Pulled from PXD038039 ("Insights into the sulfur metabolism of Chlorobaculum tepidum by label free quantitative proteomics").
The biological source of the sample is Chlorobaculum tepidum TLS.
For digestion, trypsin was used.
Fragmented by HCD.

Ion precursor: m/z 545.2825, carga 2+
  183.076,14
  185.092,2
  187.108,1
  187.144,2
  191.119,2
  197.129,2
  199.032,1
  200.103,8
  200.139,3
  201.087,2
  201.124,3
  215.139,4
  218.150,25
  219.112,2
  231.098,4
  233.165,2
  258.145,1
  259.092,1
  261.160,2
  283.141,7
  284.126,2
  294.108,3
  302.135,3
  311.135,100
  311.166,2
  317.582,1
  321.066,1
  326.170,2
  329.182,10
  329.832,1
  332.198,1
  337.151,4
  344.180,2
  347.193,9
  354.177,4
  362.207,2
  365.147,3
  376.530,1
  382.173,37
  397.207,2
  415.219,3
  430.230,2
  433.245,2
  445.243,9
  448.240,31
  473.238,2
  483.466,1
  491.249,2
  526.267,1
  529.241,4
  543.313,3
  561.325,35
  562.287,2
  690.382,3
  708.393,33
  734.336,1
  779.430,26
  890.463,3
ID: (-17.03)-QAQAFLTEAK [very strong, 99%]
Modified residues: cyclisation to pyroglutamate on the N-terminus
Elemental formula: C49H76N12O16
Calculated monoisotopic mass: 1088.5502 Da
Error: +0.2 ppm
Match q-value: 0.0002
Source protein: Peptidyl-prolyl cis-trans isomerase, PpiC-type (CT0203, Q8KFW7)
Protein positions: 472-481
Organism: Chlorobaculum tepidum
Order not shown by the fragments: Q1-A2, A9-K10
Identified fragments:
- 218.150: y2 +AK
- 347.193: y3 +E
- 448.240: y4 +T
- 561.325: y5 +L
- 708.393: y6 +F
- 779.430: y7 +A
- 183.076: b2 +(-17.03)-QA
- 311.135: b3 +Q
- 382.173: b4 +A
- 529.241: b5 +F
- 200.139: y2-H2O
- 201.124: y2-NH3
- 329.182: y3-H2O
- 430.230: y4-H2O
- 543.313: y5-H2O
- 690.382: y6-H2O
- 890.463: y8-NH3
- 445.243: y8-H2O^2+
- 294.108: b3-NH3
- 365.147: b4-NH3
- 283.141: a3
- 354.177: a4
- 187.144: internal LT-CO
- 191.119: internal AF-CO
- 197.129: internal LT-H2O
- 200.103: internal AQ
- 201.087: internal EA
- 215.139: internal LT
- 219.112: internal AF
- 231.098: internal TE
- 233.165: internal FL-CO
- 261.160: internal FL
- 284.126: internal TEA-H2O
- 302.135: internal TEA
- 326.170: internal LTE-H2O
- 332.198: internal AFL
- 344.180: internal LTE
- 362.207: internal FLT
- 415.219: internal LTEA
- 433.245: internal AFLT
- 491.249: internal FLTE